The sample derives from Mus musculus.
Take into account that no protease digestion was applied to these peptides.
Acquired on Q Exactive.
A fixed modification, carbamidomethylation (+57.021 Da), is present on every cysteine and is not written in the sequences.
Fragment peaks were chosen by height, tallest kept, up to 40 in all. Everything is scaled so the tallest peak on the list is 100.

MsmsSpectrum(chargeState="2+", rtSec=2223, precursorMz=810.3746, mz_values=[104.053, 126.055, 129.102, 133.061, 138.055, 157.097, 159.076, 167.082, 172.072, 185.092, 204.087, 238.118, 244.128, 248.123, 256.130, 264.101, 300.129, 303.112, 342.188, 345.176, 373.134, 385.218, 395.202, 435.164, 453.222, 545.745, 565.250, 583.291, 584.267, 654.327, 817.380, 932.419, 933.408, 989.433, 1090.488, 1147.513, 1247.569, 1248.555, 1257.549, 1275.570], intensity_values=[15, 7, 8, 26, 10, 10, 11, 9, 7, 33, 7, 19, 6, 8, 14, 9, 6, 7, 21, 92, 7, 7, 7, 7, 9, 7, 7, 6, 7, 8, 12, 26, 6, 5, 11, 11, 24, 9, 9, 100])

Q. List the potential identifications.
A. RGQPGSAYDGTGQPSAA
Estimated confidence: confident

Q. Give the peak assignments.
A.
1275.57 b13
345.18 y4
185.09 internal-PS
932.42 b9
1247.57 a13
342.19 b3
238.12 internal-PSA-H2O
256.13 internal-PSA
817.38 b8
1147.51 b12
159.08 internal-SA
1090.49 b11
157.10 internal-PS-CO
1257.55 b13-H2O
167.08 internal-PS-H2O
654.33 b7
248.12 y3
545.75 b11++
565.25 b12-H2O++
583.29 b6
989.43 b10

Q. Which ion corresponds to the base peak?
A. That peak, m/z 1275.570, is b13: the first 13 residues (RGQPGSAYDGTGQ), charge 1+.